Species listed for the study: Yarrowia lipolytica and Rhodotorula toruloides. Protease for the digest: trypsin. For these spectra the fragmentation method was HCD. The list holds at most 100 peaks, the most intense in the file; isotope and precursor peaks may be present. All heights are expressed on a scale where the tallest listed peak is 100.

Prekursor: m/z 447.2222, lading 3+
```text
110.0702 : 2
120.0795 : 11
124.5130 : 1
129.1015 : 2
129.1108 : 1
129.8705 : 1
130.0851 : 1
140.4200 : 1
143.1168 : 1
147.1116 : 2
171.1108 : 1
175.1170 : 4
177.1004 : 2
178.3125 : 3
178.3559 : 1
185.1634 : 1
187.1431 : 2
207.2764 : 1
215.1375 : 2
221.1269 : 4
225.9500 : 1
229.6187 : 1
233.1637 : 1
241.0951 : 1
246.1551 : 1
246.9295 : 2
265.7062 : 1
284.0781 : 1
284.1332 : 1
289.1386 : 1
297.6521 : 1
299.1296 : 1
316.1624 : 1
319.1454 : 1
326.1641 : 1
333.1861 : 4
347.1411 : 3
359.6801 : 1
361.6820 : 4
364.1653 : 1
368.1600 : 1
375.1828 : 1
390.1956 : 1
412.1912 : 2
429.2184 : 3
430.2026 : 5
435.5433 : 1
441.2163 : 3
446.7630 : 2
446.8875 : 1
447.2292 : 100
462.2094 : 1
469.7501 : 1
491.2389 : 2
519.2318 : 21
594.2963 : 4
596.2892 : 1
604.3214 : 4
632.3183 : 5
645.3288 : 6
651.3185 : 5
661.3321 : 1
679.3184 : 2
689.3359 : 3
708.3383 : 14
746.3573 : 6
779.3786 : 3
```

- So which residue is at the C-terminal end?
  That is arginine (R).

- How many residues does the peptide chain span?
  A total of 13 residues.

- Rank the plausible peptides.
  RSMSGLGGFNSAR, 0.99

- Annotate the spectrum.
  [(175.1170, "y1"), (246.1551, "y2"), (333.1861, "y3"), (594.2963, "y5"), (297.6521, "y5++"), (651.3185, "y6"), (326.1641, "y6++"), (708.3383, "y7"), (375.1828, "b3"), (462.2094, "b4"), (519.2318, "b5"), (632.3183, "b6"), (689.3359, "b7"), (746.3573, "b8"), (316.1624, "y3-NH3"), (429.2184, "y4-H2O"), (430.2026, "y4-NH3"), (289.1386, "y5-NH3++"), (129.1108, "a1"), (491.2389, "a5"), (604.3214, "a6"), (441.2163, "p-H2O+++"), (143.1168, "int. GL-CO"), (171.1108, "int. GL"), (120.0795, "F immonium")]

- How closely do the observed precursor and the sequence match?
  The error is -1.1 ppm, given a calculated m/z of 447.2227.

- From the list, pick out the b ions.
  b3, b4, b5, b6, b7 and b8.

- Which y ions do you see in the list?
  y1, y2, y3, y5, y6 and y7.

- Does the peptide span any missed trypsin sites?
  Yes; the enzyme missed 1, after R1.